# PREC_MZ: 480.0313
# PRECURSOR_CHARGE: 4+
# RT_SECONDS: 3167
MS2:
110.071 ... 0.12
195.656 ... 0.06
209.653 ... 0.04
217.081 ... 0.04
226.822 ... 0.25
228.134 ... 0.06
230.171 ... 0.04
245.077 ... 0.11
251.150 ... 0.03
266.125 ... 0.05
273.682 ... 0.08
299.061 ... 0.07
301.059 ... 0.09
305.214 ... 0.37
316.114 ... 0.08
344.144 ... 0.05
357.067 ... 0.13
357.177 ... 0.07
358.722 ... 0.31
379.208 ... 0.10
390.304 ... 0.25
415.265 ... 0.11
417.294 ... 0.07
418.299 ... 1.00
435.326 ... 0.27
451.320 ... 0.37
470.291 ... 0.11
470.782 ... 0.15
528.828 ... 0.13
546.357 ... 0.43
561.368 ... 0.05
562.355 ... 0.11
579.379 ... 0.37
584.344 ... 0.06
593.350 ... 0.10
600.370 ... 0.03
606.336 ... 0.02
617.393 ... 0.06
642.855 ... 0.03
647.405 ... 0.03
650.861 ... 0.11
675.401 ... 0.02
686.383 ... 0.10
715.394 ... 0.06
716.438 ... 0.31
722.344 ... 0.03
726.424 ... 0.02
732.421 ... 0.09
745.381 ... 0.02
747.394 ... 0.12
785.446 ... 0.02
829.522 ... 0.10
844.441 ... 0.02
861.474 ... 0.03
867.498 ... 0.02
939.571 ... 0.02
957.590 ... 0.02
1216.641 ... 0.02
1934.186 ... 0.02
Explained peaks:
451.320  y1
579.379  y2
716.438  y3
358.722  y3^2
829.522  y4
415.265  y4^2
528.828  y6^2
593.350  y7^2
650.861  y8^2
686.383  y9^2
418.299  b1
546.357  b2
617.393  b3
732.421  b4
561.368  y2-H2O
562.355  y2-NH3
470.782  y5-NH3^2
584.344  y7-H2O^2
600.370  b3-NH3
715.394  b4-NH3
844.441  b5-NH3
390.304  a1
217.081  internal DE-CO
228.134  internal VQ
245.077  internal DE
251.150  internal LH
266.125  internal HQ
316.114  internal ADE
344.144  internal DEV
357.177  internal EVQ
379.208  internal QLH
110.071  imm. H
305.214  whole tag
Peptide call: (+304.21)-LQADEVQLHQK(+304.21), 0.99
Modified residues: a TMTpro tag on the N-terminus and a TMTpro tag on K11
Elemental formula: C72[13C]14H143N19[15N]4O25
Monoisotopic mass: 1916.0977 Da
Explained intensity: 76%
Observed mass: 1916.096 Da

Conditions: Proteolysis was carried out with trypsin. What were the spectra measured on? Orbitrap Fusion Lumos.